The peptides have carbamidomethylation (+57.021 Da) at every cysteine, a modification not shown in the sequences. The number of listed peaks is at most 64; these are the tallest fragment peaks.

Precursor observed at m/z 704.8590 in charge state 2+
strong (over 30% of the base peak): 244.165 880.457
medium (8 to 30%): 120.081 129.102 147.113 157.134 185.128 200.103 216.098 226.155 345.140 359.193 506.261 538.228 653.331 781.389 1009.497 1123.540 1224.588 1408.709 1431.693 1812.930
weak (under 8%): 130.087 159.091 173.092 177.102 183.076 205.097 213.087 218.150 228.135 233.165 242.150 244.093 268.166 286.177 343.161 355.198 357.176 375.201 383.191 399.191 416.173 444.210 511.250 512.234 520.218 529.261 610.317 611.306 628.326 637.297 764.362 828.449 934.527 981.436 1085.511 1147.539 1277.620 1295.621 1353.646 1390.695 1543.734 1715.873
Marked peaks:
- 147.113: y1
- 244.165: y2
- 359.193: y3
- 506.261: y4
- 653.331: y5
- 781.389: y6
- 880.457: y7
- 1009.497: y8
- 1123.540: y9
- 1224.588: y10
- 1295.621: y11
- 185.128: b2
- 286.177: b3
- 529.261: b5
- 628.326: b6
- 129.102: y1-H2O
- 130.087: y1-NH3
- 226.155: y2-H2O
- 764.362: y6-NH3
- 1277.620: y11-H2O
- 268.166: b3-H2O
- 383.191: b4-NH3
- 511.250: b5-H2O
- 512.234: b5-NH3
- 610.317: b6-H2O
- 611.306: b6-NH3
- 1147.539: b10-H2O
- 157.134: a2
- 1408.709: precursor
- 173.092: AT internal
- 213.087: DP internal
- 216.098: TN internal
- 228.135: VQ internal
- 244.093: NE internal
- 343.161: NEV internal
- 345.140: TNE internal
- 357.176: EVQ internal
- 375.201: VQF internal
- 444.210: TNEV internal
- 538.228: QFFD internal
- 120.081: imm. F
Interpretation: LATNEVQFFDPK - 99%
Mods: none | Error: +0.0 ppm | Backbone bonds with an ion: 11 of 11 | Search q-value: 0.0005

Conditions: The analysed material came from Arabidopsis thaliana. Protein digestion was performed with trypsin. Mass spectrometer used: Q Exactive HF. These are deconvoluted peaks, so an ion of higher charge, the precursor included, can appear at its 1+ m/z.